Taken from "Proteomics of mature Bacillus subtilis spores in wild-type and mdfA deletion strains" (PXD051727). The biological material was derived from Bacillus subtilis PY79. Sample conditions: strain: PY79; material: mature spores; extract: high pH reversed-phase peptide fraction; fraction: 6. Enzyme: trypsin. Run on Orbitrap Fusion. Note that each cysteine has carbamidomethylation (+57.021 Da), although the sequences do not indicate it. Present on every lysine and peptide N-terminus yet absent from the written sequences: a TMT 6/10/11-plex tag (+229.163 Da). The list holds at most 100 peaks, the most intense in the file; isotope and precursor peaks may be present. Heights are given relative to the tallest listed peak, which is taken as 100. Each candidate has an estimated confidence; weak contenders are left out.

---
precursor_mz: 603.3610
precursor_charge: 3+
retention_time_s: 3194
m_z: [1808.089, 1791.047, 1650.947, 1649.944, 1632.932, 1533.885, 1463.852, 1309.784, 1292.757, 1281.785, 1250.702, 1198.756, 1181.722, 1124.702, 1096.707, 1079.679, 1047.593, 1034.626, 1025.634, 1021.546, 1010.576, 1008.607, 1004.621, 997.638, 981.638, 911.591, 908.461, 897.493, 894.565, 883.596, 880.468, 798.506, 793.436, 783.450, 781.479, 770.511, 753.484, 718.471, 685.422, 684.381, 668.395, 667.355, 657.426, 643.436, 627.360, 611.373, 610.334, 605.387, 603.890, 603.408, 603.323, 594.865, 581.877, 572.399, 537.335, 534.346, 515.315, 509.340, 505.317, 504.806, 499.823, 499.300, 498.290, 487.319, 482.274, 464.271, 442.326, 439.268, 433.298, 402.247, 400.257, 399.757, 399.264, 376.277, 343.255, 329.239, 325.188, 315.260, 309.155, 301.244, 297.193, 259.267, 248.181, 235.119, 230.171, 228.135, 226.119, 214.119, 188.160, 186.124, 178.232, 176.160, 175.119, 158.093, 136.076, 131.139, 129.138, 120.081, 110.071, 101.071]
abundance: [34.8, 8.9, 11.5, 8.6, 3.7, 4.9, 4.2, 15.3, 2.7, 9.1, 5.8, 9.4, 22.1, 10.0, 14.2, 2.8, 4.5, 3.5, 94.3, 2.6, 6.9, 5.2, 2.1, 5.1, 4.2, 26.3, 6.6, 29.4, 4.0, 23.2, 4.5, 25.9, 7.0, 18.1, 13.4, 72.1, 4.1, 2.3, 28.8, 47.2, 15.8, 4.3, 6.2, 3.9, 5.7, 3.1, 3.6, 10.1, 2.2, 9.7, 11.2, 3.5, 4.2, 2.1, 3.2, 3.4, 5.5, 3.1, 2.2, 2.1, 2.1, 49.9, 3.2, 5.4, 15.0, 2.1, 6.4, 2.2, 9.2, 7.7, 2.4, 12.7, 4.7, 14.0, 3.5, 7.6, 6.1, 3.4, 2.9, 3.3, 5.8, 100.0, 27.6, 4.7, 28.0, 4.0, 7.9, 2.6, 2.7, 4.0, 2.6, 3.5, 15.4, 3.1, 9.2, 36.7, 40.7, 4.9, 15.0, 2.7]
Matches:
1) REIGIINVGQPGAVR | firm, 99%
Modifications: only the fixed ones; Elemental formula: C76[13C]4H139N24[15N]O22; Monoisotopic mass: 1807.0631 Da; Bond coverage: 11 of 14; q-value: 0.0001; Taxon: Bacillus subtilis; Order not shown by the fragments: R1-E2, I3-G4, A13-V14
Peaks accounted for:
- b7, 1025.634
- a5, 770.511
- y5, 499.300
- y7, 684.381
- tag reporter, 129.138
- tag reporter, 131.139
- y9, 897.493
- b4, 685.422
- cleaved tag, 230.171
- b6, 911.591
- b5, 798.506
- a6, 883.596
- b9, 1181.722
- y8, 783.450
- b4-17, 668.395
- y1, 175.119
- b10, 1309.784
- y5-17, 482.274
- a8, 1096.707
- b5-17, 781.479
- b5^2, 399.757
- b8, 1124.702
- a10, 1281.785
- internal-QP, 226.119
- y4, 402.247
- y10, 1010.576
- a4, 657.426
- internal-PGAV, 325.188
- y6, 627.360
- b2, 515.315
- a2, 487.319
- b7-17, 1008.607
- a7, 997.638
- y9-17, 880.468
- y7-17, 667.355
- b12, 1463.852
- internal-IN, 228.135
- internal-NV-28, 186.124
- b6-17, 894.565
- y6-17, 610.334
- b2-17, 498.290
- y1-17, 158.093
- b3-17, 611.373
- immonium Q, 101.071
- b10-17, 1292.757
- internal-NV, 214.119
- b5^2 M+1, 400.257
- b7-17^2, 504.806